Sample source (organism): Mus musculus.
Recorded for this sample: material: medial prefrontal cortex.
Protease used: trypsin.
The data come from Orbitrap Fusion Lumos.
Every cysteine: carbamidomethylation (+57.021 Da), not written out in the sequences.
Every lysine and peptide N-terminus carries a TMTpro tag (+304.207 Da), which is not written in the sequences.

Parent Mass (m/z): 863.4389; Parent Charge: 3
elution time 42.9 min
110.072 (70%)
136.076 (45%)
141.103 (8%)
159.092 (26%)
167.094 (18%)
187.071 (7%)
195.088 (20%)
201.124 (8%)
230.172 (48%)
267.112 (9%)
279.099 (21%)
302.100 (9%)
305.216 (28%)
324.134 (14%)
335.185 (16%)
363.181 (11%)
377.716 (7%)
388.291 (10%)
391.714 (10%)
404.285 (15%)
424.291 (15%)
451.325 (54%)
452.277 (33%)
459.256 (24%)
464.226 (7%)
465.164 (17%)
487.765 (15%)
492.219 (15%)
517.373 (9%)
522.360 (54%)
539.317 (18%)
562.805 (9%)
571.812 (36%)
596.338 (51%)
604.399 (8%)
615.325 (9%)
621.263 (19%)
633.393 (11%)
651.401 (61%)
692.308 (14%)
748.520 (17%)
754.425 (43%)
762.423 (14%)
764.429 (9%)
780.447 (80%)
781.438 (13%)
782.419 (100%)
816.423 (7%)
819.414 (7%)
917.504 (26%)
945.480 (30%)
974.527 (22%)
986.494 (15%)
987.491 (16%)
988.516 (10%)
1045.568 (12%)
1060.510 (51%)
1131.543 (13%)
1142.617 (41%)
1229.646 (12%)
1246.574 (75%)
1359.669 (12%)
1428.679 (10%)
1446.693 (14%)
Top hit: FSGWYDADLSPAGHEEAK - 0.99
Molecular formula: C105[13C]14H172N24[15N]4O36 | Precursor mass error: +4.2 ppm | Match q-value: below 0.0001 | From protein: Phosphoglycerate mutase 1 (Pgam1, Q9DBJ1) | Precursor neutral mass: 2587.295 Da | Order taken from the database: F1-S2
Fragment annotation:
- 110.072: H immonium
- 136.076: Y immonium
- 159.092: W immonium
- 167.094: internal GH-CO
- 187.071: internal DA
- 195.088: internal GH
- 201.124: internal LS
- 267.112: internal HE
- 279.099: internal YD
- 302.100: internal DAD
- 305.216: cleaved tag
- 324.134: internal GHE
- 363.181: internal PAGH
- 424.291: a1+
- 451.325: y1+
- 459.256: y5++
- 465.164: internal YDAD
- 487.765: y6++
- 492.219: internal PAGHE
- 522.360: y2+
- 539.317: b2+
- 562.805: y8-H2O++
- 571.812: y8++
- 596.338: b3+
- 615.325: y9++
- 621.263: internal PAGHEE
- 633.393: y3-H2O+
- 651.401: y3+
- 754.425: a4+
- 780.447: y4+
- 782.419: b4+
- 917.504: y5+
- 945.480: b5+
- 974.527: y6+
- 1045.568: y7+
- 1060.510: b6+
- 1131.543: b7+
- 1142.617: y8+
- 1229.646: y9+
- 1246.574: b8+
- 1359.669: b9+
- 1428.679: b10-H2O+
- 1446.693: b10+